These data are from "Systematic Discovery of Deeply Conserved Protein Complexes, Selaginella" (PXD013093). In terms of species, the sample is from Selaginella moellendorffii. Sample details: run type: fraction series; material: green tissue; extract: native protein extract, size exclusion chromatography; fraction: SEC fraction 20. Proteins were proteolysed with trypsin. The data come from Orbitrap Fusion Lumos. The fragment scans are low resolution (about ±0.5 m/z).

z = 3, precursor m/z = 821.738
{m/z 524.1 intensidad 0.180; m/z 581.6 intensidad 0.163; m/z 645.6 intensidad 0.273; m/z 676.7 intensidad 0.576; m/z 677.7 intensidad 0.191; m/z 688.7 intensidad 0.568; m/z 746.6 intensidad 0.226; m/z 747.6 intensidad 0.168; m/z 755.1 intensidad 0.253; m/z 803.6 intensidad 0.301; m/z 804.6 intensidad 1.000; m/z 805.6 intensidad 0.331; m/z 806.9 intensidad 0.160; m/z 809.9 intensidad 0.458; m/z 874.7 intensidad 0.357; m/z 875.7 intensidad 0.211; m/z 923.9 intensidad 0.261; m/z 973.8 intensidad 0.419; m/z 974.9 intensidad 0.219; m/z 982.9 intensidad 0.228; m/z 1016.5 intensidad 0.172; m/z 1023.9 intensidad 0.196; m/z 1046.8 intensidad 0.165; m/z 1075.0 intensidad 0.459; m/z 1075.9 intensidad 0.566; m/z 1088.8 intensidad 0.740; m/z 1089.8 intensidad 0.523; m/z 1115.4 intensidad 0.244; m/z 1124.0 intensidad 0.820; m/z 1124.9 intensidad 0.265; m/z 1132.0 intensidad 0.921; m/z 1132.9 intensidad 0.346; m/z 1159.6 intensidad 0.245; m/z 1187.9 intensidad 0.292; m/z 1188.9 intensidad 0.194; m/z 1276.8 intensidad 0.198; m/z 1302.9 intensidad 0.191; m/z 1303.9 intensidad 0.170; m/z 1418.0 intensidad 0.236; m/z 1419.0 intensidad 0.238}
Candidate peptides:
  RFEIVTGAVDVDDNKGEAEAEAK	secure
Modified residues: none
Elemental formula: C104H167N29O40
Calculated mass: 2462.1925 Da
Share of listed intensity explained: 64%
Cleavages seen: 15 of 22
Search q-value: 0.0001
Measured neutral mass: 2462.192 Da
Matched peaks: y8 (804.6) | b21^2+ (1124.0) | b10 (1088.8) | y13^2+ (688.7) | b10 isotope (1089.8) | b9 (973.8) | b8 (874.7) | y8 isotope (805.6) | b7 (803.6) | b11 (1187.9) | b5 (645.6) | b17^2+ (923.9) | b13 isotope (1419.0) | b13 (1418.0) | b6 (746.6) | b9 isotope (974.9) | b8 isotope (875.7) | y12 (1276.8) | b19^2+ (1023.9) | b11 isotope (1188.9) | b12 (1302.9) | y10^2+ (524.1) | y20^2+ (1016.5) | b12 isotope (1303.9) | y7 (747.6) | y10 (1046.8) | y11^2+ (581.6)